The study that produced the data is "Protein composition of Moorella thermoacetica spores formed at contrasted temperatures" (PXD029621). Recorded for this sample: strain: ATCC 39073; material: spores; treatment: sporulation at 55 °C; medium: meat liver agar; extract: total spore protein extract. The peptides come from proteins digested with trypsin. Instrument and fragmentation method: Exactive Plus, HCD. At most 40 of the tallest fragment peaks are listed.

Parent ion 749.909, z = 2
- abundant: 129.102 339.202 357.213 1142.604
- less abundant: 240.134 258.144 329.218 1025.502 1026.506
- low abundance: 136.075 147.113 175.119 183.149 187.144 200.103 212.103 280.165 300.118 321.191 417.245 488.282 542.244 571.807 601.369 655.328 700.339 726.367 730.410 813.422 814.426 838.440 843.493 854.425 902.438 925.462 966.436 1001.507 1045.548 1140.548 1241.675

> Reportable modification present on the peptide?
Yes (acetylation on the N-terminus).

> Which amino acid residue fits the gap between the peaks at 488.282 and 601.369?
That is a gap of 113.087, so it matches leucine or isoleucine (L/I) (residue mass 113.084).

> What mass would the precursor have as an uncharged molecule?
Neutral mass = 2 × (m/z − 1.00728) = 1497.803 Da.

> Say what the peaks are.
| m/z | ion |
|---|---|
| 147.11 | y1+ |
| 417.25 | y4+ |
| 488.28 | y5+ |
| 601.37 | y6+ |
| 730.41 | y7+ |
| 843.49 | y8+ |
| 1045.55 | y10+ |
| 1142.60 | y11+ |
| 571.81 | y11++ |
| 1241.68 | y12+ |
| 258.14 | b2+ |
| 357.21 | b3+ |
| 129.10 | y1-H2O+ |
| 240.13 | b2-H2O+ |
| 339.20 | b3-H2O+ |
| 329.22 | a3+ |
| 200.10 | AQ internal |
| 300.12 | PSD internal |
| 542.24 | PSDIE internal |
| 655.33 | PSDIEI internal |

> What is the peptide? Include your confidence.
[+42.0106]-SKVPSDIEIAQAAK
Confidence: very likely